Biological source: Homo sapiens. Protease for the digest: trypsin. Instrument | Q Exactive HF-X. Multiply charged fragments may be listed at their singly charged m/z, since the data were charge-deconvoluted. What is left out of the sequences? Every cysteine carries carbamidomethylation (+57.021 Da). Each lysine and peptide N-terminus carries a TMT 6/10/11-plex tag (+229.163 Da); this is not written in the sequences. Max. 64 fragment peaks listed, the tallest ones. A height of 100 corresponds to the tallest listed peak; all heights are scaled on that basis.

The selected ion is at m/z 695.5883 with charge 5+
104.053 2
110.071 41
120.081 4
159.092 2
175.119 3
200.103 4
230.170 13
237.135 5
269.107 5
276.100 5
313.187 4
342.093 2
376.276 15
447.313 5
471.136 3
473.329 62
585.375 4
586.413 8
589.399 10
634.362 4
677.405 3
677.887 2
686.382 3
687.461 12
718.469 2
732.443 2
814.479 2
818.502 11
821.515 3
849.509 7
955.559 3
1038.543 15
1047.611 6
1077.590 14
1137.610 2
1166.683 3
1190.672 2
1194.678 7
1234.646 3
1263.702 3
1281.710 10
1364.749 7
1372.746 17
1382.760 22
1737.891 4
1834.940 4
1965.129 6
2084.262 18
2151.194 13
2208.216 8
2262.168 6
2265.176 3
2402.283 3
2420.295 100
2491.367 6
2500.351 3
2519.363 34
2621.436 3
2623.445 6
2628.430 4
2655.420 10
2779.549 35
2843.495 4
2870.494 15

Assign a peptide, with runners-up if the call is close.
MKMPTFSTPGAKGEGPDVHMTLPK [99%]

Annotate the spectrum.
376.28 y1 +K, 473.33 y2 +P, 586.41 y3 +L, 687.46 y4 +T, 818.50 y5 +M, 955.56 y6 +H, 718.47 b2 +MK, 849.51 b3 +M, 1047.61 b5 +PT, 1194.68 b6 +F, 1281.71 b7 +S, 1382.76 b8 +T, 1965.13 b12, 2151.19 b14 +GE, 2208.22 b15 +G, 2420.30 b17 +PD, 2519.36 b18 +V, 1263.70 b7-H2O, 1364.75 b8-H2O, 2402.28 b17-H2O, 2870.49 b21-H2O, 821.52 a3, 1166.68 a6, 2491.37 a18, 237.14 int. VH, 269.11 int. HM, 104.05 imm. M, 110.07 imm. H, 120.08 imm. F, 230.17 cleaved tag

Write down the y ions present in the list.
y1, y2, y3, y4, y5 and y6.